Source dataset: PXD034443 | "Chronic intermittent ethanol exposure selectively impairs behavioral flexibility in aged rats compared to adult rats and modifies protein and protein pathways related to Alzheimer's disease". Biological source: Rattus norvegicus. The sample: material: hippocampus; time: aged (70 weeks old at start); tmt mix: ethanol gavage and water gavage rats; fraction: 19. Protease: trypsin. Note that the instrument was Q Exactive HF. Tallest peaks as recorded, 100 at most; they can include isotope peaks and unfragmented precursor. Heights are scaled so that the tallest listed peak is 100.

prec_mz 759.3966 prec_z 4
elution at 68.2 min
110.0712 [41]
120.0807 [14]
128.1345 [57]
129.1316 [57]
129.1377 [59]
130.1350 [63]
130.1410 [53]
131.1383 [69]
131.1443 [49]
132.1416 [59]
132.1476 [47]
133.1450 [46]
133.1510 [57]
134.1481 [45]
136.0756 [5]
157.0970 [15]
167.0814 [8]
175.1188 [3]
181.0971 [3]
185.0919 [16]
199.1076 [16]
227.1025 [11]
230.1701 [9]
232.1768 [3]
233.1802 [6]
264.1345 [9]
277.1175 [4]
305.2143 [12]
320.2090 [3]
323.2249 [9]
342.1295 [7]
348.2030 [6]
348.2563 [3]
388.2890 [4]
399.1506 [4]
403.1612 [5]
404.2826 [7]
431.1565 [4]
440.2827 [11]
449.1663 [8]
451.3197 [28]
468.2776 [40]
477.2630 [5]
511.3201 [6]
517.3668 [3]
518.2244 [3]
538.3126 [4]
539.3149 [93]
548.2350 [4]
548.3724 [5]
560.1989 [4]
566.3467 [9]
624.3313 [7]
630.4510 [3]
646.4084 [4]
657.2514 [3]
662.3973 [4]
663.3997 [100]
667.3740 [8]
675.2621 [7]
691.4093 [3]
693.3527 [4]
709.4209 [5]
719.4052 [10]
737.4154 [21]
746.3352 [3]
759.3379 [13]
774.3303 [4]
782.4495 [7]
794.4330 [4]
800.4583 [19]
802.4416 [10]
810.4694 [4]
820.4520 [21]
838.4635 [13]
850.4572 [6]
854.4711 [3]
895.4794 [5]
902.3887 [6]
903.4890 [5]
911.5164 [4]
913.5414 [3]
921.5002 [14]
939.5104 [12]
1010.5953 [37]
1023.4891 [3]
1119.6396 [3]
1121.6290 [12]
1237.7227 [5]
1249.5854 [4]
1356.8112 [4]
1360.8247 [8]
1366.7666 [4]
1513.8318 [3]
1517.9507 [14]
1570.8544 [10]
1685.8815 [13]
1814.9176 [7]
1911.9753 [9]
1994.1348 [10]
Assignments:
* 451.3197 = y1
* 566.3467 = y2
* 663.3997 = y3
* 800.4583 = y4
* 913.5414 = y5
* 1010.5953 = y6
* 1237.7227 = y8
* 1366.7666 = y9
* 1513.8318 = y10
* 1570.8544 = y11
* 1685.8815 = y12
* 1814.9176 = y13
* 1911.9753 = y14
* 468.2776 = b1
* 539.3149 = b2
* 737.4154 = b4
* 838.4635 = b5
* 939.5104 = b6
* 782.4495 = y4-H2O
* 1121.6290 = y7-NH3
* 719.4052 = b4-H2O
* 820.4520 = b5-H2O
* 921.5002 = b6-H2O
* 440.2827 = a1
* 511.3201 = a2
* 709.4209 = a4
* 810.4694 = a5
* 911.5164 = a6
* 157.0970 = internal-PS-CO
* 167.0814 = internal-PS-H2O
* 181.0971 = internal-PT-H2O
* 185.0919 = internal-PS
* 199.1076 = internal-PT
* 227.1025 = internal-PE
* 277.1175 = internal-FE
* 342.1295 = internal-PED
* 348.2030 = internal-PLH
* 399.1506 = internal-PEDG
* 449.1663 = internal-EDGF
* 675.2621 = internal-PEDGFE
* 110.0712 = imm H
* 120.0807 = imm F
* 136.0756 = imm Y
* 305.2143 = whole tag
* 128.1345 = reporter
* 129.1316 = reporter
* 129.1377 = reporter
* 130.1350 = reporter
* 130.1410 = reporter
* 131.1383 = reporter
* 131.1443 = reporter
* 132.1416 = reporter
* 132.1476 = reporter
* 133.1450 = reporter
* 133.1510 = reporter
* 134.1481 = reporter
Assignment: (tmtpro)-YAPTTTPSPEDGFEVQPLHPDK(tmtpro)
ID confidence: very strong, 99%
Not ruled out: nothing close
Error: -0.3 ppm | Bond coverage: 18 of 21 | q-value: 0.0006 | Protein: Sodium- and chloride-dependent glycine transporter 1 (Slc6a9, P28572) | Protein positions: 598-619 | Stretches of unproven order: P3-T4, P7-S8, V15-Q16